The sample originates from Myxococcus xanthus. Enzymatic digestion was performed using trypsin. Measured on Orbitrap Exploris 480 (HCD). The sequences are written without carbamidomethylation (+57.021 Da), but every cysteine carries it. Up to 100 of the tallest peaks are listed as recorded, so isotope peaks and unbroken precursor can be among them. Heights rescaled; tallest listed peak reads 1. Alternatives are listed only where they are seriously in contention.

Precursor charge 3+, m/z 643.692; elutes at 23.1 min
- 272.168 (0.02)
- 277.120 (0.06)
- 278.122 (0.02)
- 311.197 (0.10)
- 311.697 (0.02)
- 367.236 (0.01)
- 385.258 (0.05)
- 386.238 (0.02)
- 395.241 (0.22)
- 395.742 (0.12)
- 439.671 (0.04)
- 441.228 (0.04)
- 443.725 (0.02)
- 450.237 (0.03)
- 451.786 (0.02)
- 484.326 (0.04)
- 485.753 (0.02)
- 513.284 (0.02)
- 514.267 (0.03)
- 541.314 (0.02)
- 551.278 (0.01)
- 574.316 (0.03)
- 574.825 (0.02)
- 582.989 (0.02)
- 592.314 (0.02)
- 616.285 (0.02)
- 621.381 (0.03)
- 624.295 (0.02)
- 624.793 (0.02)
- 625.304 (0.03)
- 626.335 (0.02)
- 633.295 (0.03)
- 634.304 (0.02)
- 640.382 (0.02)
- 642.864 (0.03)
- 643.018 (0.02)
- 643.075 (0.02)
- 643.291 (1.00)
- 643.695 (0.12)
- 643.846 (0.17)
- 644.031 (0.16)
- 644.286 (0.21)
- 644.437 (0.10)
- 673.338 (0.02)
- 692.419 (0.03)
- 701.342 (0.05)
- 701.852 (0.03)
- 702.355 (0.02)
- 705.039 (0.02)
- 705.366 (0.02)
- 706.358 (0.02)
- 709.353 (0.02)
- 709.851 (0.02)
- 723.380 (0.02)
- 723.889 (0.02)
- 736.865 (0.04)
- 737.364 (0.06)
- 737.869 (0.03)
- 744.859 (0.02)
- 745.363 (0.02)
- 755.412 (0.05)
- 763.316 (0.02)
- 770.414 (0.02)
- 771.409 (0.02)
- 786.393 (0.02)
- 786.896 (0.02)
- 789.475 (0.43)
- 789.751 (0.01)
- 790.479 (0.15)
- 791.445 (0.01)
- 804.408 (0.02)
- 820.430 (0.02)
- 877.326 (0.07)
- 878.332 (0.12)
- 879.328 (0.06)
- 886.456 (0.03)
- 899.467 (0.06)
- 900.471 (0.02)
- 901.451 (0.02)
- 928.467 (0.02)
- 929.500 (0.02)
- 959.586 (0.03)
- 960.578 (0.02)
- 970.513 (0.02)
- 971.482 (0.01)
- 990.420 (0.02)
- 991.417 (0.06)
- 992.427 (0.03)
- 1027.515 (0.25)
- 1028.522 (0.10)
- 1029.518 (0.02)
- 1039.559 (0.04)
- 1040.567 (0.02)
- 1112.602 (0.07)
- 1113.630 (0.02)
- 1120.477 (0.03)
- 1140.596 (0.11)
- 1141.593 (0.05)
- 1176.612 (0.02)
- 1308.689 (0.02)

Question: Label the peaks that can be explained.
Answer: y2 +PR = 272.168; y3 +L = 385.258; y4 +V = 484.326; y5 +H = 621.381; y5^2 = 311.197; y6 +A = 692.419; y7 +P = 789.475; y7^2 = 395.241; y8^2 +I = 451.786; y9 +G = 959.586; y18^2 = 929.500; b5 = 541.314; b6 +V = 640.382; b7 +D = 755.412; b9 +SG = 899.467; b9^2 = 450.237; b10 +A = 970.513; b10^2 = 485.753; b11 +G = 1027.515; b11^2 = 514.267; b12 +I = 1140.596; b14 +PA = 1308.689; b15^2 +H = 723.380; b9-H2O^2 = 441.228; precursor^3 = 643.695; y5^2 M+1 = 311.697; y7^2 M+1 = 395.742; precursor^3 M+1 = 644.031; y7 M+1 = 790.479; b9 M+1 = 900.471; b11 M+1 = 1028.522; b11 M+2 = 1029.518; b12 M+1 = 1141.593

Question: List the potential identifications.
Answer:
1) ARVDVVDSGAGIPAHVLPR [almost certain, 99%]

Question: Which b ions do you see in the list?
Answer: b5, b6, b7, b9, b10, b11, b12, b14 and b15.

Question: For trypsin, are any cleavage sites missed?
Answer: It contains 1, located after R2.

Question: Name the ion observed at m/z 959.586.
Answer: The peak at m/z 959.586 belongs to y9, i.e. the last 9 residues (GIPAHVLPR), charge 1+.

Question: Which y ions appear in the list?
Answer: y2, y3, y4, y5, y6, y7, y8, y9 and y18.